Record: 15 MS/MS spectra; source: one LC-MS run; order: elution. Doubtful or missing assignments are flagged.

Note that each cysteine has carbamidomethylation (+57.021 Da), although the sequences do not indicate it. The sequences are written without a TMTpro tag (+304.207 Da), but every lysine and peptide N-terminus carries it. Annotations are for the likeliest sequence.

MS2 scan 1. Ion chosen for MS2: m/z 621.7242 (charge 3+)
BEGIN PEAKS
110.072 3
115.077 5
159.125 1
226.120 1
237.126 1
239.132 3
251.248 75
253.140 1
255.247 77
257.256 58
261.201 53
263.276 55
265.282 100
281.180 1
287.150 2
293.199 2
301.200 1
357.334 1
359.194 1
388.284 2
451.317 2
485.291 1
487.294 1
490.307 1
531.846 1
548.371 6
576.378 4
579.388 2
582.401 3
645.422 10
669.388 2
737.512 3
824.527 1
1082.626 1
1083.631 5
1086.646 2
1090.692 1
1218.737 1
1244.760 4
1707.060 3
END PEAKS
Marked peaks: 451.317 y1 +K | 548.371 y2 +P | 645.422 y3 +P | 737.512 b1 +K | 1218.737 b5
Peptide matches:
1. KPQQQPPK, 90%
Intensity explained: 5%
From protein: Thioredoxin-related transmembrane protein 1 (Tmx1, G3ILB1)
Organism: Cricetulus griseus

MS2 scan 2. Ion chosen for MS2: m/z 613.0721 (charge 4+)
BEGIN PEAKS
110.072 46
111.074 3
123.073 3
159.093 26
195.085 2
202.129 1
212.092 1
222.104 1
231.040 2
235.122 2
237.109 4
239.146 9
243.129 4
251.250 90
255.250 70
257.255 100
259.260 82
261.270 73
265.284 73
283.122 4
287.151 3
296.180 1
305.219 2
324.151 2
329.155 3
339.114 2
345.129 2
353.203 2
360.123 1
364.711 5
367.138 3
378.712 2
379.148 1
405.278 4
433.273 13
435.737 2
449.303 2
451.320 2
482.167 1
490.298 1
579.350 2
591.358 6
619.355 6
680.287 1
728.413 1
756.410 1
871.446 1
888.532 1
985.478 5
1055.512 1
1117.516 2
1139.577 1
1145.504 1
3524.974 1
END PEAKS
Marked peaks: 451.320 y1 +K | 579.350 y4^2 +NCK | 433.273 b1 +Q | 619.355 b2 +W | 756.410 b3 +H | 378.712 b3^2 | 435.737 b4^2 +N | 985.478 b5 +D | 1145.504 b6 +C | 405.278 a1 | 591.358 a2 | 728.413 a3 | 1117.516 a6 | 110.072 immonium H | 159.093 immonium W | 111.074 immonium H iso1
Peptide matches:
1. QWHNDCFNCKK, 99%
Intensity explained: 18%
From protein: Four and a half LIM domains 2 (Fhl2, G3H5P2)
Organism: Cricetulus griseus

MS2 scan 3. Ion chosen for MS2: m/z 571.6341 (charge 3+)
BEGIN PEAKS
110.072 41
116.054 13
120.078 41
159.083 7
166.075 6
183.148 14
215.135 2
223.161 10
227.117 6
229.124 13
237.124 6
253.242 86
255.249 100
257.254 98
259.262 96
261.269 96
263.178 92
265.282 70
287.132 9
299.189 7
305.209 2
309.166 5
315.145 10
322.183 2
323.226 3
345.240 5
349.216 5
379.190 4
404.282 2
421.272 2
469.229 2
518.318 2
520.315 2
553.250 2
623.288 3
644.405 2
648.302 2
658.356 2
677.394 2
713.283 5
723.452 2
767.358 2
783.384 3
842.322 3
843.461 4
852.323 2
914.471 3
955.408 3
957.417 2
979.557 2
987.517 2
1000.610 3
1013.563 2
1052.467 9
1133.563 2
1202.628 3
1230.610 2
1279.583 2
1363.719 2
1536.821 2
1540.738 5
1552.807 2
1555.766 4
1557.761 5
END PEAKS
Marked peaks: 322.183 y2 +FR | 553.250 y4 +AC | 713.283 y5 +C | 842.322 y6 +E | 955.408 y7 +L | 1052.467 y8 +P | 648.302 y10^2 +SR | 1000.610 b6 | 644.405 b3-NH3 | 120.078 immonium F
Peptide matches:
1. LSRPLECACFR, 90%
Intensity explained: 8%

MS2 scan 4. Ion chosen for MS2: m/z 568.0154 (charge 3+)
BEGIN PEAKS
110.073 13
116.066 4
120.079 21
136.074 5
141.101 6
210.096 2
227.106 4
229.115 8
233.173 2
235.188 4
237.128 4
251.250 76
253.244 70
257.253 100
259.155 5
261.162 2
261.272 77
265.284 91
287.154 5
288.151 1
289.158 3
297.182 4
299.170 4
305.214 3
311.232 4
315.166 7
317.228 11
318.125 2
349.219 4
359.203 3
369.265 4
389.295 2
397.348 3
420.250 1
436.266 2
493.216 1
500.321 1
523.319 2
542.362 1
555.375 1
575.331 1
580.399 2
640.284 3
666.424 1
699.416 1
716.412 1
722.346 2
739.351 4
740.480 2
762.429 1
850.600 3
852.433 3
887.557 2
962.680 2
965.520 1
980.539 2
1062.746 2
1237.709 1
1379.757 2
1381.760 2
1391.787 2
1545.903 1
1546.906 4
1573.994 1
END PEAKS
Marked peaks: 493.216 y4 | 640.284 y5 +F | 739.351 y6 +V | 852.433 y7 +I | 965.520 y8 +I | 850.600 b2 +KI | 1062.746 b4 +IV | 318.125 y2-NH3 | 120.079 immonium F | 305.214 whole tag
Peptide matches:
1. KIIVFSACR, 90%
Intensity explained: 7%
From protein: Rho GTPase-activating protein 1 (Arhgap1, G3GYJ1)
Organism: Cricetulus griseus

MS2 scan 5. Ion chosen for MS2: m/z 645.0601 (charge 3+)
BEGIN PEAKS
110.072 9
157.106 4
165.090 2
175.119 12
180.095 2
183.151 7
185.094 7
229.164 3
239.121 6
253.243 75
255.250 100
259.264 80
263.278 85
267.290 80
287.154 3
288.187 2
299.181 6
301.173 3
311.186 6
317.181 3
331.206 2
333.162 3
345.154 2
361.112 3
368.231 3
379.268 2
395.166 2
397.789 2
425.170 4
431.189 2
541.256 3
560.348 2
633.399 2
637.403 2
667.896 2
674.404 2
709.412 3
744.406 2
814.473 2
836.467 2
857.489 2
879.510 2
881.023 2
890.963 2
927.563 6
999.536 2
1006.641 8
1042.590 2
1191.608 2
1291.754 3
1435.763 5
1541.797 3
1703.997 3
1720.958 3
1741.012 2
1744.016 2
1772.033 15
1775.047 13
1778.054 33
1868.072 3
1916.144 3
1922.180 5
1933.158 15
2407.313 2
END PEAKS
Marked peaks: 175.119 y1 +R | 814.473 y7 | 927.563 y8 +L | 1042.590 y9 +D | 560.348 b5^2 | 667.896 b7^2 +NT | 368.231 y3-NH3 | 709.412 b8-H2O^2 | 1933.158 prec
Peptide matches:
1. GKPDLNTTLPIR, 90%
Intensity explained: 7%

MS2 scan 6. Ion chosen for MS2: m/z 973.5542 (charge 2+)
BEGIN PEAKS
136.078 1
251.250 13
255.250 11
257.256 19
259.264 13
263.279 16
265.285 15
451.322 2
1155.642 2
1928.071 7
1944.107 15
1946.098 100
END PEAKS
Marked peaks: 451.322 y1 +K | 1946.098 prec | 136.078 immonium Y
Peptide matches:
1. SWLQQSYQAVK, 60%

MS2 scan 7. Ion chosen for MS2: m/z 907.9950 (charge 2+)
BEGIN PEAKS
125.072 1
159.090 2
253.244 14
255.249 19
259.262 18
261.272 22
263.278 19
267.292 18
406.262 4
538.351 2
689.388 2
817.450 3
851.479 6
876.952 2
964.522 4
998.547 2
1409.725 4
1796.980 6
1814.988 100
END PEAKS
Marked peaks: 538.351 y2 +SK | 851.479 y5 +PTD | 998.547 y6 +F | 1409.725 y9 +PWQ | 406.262 b1 +T | 689.388 b3 +PW | 817.450 b4 +Q | 964.522 b5 +F | 1814.988 prec | 159.090 immonium W
Peptide matches:
1. TPWQFPTDSK, 90%
Intensity explained: 52%

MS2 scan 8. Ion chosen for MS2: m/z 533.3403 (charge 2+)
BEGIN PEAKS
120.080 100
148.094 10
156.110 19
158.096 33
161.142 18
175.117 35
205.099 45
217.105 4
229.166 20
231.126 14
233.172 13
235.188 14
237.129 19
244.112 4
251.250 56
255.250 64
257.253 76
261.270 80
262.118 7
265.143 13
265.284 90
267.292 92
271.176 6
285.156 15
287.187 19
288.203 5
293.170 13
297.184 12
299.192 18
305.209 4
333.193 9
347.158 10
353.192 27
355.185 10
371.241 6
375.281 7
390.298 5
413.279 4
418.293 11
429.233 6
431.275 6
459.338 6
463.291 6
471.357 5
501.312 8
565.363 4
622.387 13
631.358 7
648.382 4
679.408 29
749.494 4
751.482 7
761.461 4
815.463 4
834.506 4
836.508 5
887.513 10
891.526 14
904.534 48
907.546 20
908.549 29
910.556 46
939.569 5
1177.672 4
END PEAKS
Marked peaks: 175.117 y1 +R | 288.203 y2 +L | 501.312 y5 +GGV | 648.382 y6 +F | 418.293 b1 +L | 565.363 b2 +F | 622.387 b3 +G | 679.408 b4 +G | 271.176 y2-NH3 | 631.358 y6-NH3 | 390.298 a1 | 120.080 immonium F
Peptide matches:
1. LFGGVLR, 99%
Intensity explained: 18%

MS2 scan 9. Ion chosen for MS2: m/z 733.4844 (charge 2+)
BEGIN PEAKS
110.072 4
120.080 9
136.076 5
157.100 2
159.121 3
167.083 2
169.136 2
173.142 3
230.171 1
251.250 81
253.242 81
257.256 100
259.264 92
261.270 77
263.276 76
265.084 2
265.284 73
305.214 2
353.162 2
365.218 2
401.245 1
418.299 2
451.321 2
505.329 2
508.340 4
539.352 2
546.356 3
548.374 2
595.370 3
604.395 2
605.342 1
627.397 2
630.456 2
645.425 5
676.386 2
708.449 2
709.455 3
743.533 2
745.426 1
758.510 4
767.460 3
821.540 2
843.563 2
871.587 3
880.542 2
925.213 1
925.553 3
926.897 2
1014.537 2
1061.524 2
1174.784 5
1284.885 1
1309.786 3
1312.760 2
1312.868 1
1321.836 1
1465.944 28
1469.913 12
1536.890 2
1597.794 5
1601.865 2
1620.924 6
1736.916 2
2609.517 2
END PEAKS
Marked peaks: 451.321 y1 +K | 595.370 y3 +GS | 708.449 y4 +I | 821.540 y5 +L | 418.299 b1 +L | 546.356 b2 +Q | 645.425 b3 +V | 758.510 b4 +L | 871.587 b5 +I | 305.214 whole tag
Peptide matches:
1. LQVLIGSK, 90%
Intensity explained: 4%

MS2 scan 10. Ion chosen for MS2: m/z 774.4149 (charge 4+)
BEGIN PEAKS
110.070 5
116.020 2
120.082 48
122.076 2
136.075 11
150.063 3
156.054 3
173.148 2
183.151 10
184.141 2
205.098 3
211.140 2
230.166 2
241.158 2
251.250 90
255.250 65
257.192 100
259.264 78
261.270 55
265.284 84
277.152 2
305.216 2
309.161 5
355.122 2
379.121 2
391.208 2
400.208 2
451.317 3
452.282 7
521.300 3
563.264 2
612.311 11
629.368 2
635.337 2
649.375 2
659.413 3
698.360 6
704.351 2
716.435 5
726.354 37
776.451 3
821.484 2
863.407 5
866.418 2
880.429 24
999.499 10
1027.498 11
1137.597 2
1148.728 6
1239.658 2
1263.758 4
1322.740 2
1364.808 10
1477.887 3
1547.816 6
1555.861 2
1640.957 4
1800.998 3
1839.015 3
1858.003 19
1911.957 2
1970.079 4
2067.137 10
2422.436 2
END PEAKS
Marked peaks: 451.317 y1 +K | 659.413 y3 +HA | 716.435 y4 +G | 1148.728 y5 +K | 1263.758 y6 +D | 1364.808 y7 +T | 1477.887 y8 +I | 1640.957 y9 +Y | 1800.998 y10 +C | 1858.003 y11 +G | 452.282 b1 +F | 612.311 b2 +C | 726.354 b3 +N | 880.429 b5 +PG | 1027.498 b6 +F | 863.407 b5-NH3 | 698.360 a3 | 999.499 a6 | 1547.816 prec^2 | 110.070 immonium H | 120.082 immonium F | 136.075 immonium Y
Peptide matches:
1. FCNPGFPIGCYITDKGHAK, 99%
Intensity explained: 30%

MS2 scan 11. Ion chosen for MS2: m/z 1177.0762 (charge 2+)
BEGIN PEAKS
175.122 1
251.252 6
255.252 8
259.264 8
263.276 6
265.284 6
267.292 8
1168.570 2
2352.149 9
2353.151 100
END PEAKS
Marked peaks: 175.122 y1 +R | 1168.570 prec-NH3^2 | 2353.151 prec
Peptide matches:
1. NFLYDVAGCSGTFTVQNR, 60%

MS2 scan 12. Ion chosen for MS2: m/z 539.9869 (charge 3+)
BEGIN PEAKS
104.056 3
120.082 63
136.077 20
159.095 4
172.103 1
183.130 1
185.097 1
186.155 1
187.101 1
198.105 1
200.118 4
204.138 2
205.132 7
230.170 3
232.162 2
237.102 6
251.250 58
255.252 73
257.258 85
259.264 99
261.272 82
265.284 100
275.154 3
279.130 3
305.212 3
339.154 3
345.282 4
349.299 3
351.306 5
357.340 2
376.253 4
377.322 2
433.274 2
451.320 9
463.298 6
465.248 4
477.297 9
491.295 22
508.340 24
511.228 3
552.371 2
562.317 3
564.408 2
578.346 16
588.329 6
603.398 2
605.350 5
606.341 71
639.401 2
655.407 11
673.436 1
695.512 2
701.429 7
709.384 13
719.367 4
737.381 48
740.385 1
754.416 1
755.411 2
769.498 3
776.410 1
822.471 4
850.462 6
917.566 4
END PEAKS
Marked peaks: 451.320 y1 +K | 508.340 y2 +G | 655.407 y3 +F | 376.253 b1 +A | 477.297 b2 +T | 606.341 b3 +E | 737.381 b4 +M | 850.462 b5 +L | 588.329 b3-H2O | 719.367 b4-H2O | 578.346 a3 | 709.384 a4 | 822.471 a5 | 120.082 immonium F | 305.212 whole tag
Peptide matches:
1. ATEMLLFGK, 99%
Intensity explained: 31%

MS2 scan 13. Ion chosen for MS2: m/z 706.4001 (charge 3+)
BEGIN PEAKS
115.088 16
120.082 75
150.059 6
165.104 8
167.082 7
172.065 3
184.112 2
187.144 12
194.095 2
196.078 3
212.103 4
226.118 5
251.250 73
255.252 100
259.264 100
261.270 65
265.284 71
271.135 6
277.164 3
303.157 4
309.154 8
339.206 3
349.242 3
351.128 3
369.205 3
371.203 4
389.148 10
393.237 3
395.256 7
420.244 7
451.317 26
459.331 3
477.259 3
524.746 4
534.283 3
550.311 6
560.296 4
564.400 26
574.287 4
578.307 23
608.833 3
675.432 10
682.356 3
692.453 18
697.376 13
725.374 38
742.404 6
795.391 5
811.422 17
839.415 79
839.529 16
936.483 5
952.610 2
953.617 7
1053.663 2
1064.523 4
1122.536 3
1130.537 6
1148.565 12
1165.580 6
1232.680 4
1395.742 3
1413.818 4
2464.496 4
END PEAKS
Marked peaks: 451.317 y1 +K | 564.400 y2 +I | 692.453 y3 +Q | 839.529 y4 +F | 952.610 y5 +I | 1053.663 y6 +T | 420.244 b1 +D | 477.259 b2 +G | 578.307 b3 +T | 725.374 b4 +F | 839.415 b5 +N | 936.483 b6 +P | 1064.523 b7 +Q | 1165.580 b8 +T | 675.432 y3-NH3 | 560.296 b3-H2O | 1148.565 b8-NH3 | 550.311 a3 | 697.376 a4 | 811.422 a5 | 120.082 immonium F
Peptide matches:
1. DGTFNPQTIFQIK, 99%
Intensity explained: 40%

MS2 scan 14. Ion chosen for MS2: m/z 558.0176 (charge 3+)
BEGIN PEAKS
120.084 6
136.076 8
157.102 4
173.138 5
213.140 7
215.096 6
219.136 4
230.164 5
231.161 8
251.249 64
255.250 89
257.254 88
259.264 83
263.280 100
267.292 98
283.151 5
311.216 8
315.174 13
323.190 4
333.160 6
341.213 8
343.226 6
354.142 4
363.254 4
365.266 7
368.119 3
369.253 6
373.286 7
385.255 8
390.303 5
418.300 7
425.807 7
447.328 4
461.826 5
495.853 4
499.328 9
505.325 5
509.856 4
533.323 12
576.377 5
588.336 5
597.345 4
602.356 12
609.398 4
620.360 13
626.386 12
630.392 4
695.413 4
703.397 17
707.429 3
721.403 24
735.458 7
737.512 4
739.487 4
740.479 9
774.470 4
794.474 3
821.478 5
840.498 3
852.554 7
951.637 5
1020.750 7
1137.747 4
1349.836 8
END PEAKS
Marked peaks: 385.255 y3 +PLR | 626.386 y6 +GAL | 739.487 y7 +L | 852.554 y8 +L | 951.637 y9 +V | 418.300 b1 +I | 533.323 b2 +D | 620.360 b3 +S | 721.403 b4 +T | 602.356 b3-H2O | 703.397 b4-H2O | 390.303 a1 | 505.325 a2
Peptide matches:
1. IDSTVLLGALPLR, 90%
Intensity explained: 14%

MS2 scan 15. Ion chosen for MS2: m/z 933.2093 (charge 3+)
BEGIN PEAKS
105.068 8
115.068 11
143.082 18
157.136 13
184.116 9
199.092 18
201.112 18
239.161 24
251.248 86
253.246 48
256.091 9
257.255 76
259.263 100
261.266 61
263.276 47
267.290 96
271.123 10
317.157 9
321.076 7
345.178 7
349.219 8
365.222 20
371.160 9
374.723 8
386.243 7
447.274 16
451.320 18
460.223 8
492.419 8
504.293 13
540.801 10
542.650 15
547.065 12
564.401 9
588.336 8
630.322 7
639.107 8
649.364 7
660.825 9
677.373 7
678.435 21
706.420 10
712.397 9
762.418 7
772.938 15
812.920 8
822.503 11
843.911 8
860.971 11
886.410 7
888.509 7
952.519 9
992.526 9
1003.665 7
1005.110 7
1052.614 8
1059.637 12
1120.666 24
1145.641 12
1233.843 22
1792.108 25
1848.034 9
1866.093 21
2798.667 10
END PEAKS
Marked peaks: 451.320 y1 +K | 678.435 y4 +GAV | 822.503 b5 | 1120.666 b8 +ANL
Peptide matches:
1. VFSLAANLIAIDSQVLCGAVK, 60%

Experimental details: The sample was prepared from Cricetulus griseus. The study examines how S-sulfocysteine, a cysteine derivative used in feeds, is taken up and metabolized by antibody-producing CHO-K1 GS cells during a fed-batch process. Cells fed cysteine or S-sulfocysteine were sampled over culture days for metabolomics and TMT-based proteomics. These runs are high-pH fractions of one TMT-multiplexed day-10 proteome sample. Enzyme: trypsin. Acquisition instrument: timsTOF Pro.